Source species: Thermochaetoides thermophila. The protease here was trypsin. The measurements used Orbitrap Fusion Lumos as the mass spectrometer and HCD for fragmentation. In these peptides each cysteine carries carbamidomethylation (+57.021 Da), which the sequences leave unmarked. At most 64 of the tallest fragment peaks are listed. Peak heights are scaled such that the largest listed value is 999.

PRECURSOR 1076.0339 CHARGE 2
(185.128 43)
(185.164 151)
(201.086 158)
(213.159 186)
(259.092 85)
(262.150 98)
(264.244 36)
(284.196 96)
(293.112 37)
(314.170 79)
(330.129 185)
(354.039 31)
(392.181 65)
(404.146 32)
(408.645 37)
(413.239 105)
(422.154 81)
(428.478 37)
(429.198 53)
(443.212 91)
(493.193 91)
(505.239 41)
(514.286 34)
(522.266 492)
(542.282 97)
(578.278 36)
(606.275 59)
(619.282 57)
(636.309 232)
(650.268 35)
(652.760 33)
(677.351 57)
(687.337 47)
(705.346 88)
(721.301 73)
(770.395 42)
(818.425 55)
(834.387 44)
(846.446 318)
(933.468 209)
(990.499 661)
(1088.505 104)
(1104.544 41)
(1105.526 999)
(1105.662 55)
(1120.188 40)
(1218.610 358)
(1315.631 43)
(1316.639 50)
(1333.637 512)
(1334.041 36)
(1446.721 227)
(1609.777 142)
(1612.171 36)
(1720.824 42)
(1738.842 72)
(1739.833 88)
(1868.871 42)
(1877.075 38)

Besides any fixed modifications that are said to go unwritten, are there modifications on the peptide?
Yes, the peptide carries deamidation on N10.

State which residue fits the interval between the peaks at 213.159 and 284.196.
It works out to 71.037, which fits alanine (A) (residue mass 71.037).

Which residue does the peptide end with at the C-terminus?
Arginine [R].

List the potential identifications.
VLAEEYLDIN(deam)GSPINPYSR (confidence 99%)

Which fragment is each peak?
y2+ (262.15), y4+ (522.27), y5+ (636.31), y7+ (846.45), y9+ (990.50), y10+ (1105.53), y12+ (1333.64), y13+ (1446.72), y14+ (1609.78), b2+ (213.16), b3+ (284.20), b4+ (413.24), b5+ (542.28), b6+ (705.35), b7+ (818.43), y4-NH3+ (505.24), y5-NH3+ (619.28), y10-NH3+ (1088.51), y12-H2O+ (1315.63), y15-H2O+ (1720.82), b6-H2O+ (687.34), a2+ (185.16), a5+ (514.29), a6+ (677.35), internal-LA (185.13), internal-AE (201.09), internal-EE (259.09), internal-EY (293.11), internal-LAE (314.17), internal-AEE (330.13), internal-YLD (392.18), internal-EEY-H2O (404.15), internal-EEY (422.15), internal-LAEE (443.21), internal-AEEY (493.19), y12-H2O+ iso1 (1316.64)

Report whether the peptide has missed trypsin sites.
No, none.

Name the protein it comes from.
Vacuolar proton pump subunit B (CTHT_0005300, G0RY39, Chaetomium thermophilum), residues 116 to 134.

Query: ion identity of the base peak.
Peak m/z 1105.526 -> y10+: the last 10 residues (NGSPINPYSR), charge 1+.